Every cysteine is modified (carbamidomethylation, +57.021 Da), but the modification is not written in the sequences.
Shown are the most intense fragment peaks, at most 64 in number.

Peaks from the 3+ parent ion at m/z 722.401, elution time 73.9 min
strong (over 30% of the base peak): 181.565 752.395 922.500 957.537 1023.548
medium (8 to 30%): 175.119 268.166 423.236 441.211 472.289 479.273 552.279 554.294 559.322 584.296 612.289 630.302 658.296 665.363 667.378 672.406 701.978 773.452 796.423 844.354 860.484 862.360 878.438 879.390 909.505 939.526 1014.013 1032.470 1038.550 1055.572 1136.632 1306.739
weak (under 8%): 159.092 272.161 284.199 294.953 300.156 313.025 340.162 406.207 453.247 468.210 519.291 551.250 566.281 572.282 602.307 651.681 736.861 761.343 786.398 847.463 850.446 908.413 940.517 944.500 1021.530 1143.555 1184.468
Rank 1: TPNQIIELEK[+42.0106]PSTLSPLSR (0.99)
Chemical formula: C95H161N25O32
Intensity explained: 42%
Bonds covered: 13 of 18
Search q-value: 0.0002
Observed mass: 2164.181 Da
Residues whose order the peaks leave open: T1-Q4, P16-S18
Interpreted peaks:
y1 175.119
y4 472.289
y5 559.322
y6 672.406
y7 773.452
y8 860.484
y9 957.537
y9 2+ 479.273
b4 441.211
b5 554.294
b6 667.378
b7 796.423
b8 909.505
b9 1038.550
b15 2+ 847.463
y9-H2O 939.526
y9-NH3 940.517
b9-NH3 1021.530
internal K[+42.0106]P 268.166
internal EK[+42.0106]-CO 272.161
internal EK[+42.0106] 300.156
internal PNQ 340.162
internal PNQI 453.247

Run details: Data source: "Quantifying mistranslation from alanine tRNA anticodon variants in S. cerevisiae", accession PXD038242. The sample was taken from Saccharomyces cerevisiae. Sample details: material: cells; medium: medium lacking leucine and uracil. Peptides were generated by digestion with trypsin. Spectra were acquired by HCD fragmentation; the instrument was Orbitrap Eclipse.